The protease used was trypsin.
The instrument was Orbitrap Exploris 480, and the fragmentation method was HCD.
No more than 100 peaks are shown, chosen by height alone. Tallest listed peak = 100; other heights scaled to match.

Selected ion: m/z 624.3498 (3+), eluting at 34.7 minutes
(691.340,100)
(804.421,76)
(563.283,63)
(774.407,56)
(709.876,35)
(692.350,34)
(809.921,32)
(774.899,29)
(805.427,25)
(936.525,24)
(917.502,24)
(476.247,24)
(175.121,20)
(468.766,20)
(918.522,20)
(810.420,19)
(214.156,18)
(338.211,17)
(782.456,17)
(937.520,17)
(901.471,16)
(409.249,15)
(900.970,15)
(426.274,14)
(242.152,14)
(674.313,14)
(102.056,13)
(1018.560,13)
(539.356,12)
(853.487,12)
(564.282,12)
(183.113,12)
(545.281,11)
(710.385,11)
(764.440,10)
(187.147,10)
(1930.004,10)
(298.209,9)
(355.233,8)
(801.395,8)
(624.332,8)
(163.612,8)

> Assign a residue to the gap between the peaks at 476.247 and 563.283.
The observed gap, 87.036, agrees with the residue mass of serine (S), 87.032.

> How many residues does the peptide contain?
18 amino acid residues.

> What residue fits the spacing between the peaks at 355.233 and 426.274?
The gap is 71.041, which matches alanine (A), residue mass 71.037.

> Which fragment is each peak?
y1	175.121
y4	476.247
y5	563.283
y6	691.340
y7	804.421
y8	917.502
y9	1018.560
b2	242.152
b3	355.233
b4	426.274
b5	539.356
b8	782.456
b9	853.487
y5-H2O	545.281
y6-NH3	674.313
b3-NH3	338.211
b4-NH3	409.249
b8-H2O	764.440
b10-H2O	936.525
a2	214.156
Imm-E	102.056
y5 isotope	564.282
y6 isotope	692.350
y7 isotope	805.427

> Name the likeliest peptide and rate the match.
QLLALGGEATLLQSTAER - 0.99

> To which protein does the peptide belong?
mannose-1-phosphate guanylyltransferase (C3Y92_08215, A0A4P6HK04, Solidesulfovibrio carbinolicus), residues 37 to 54.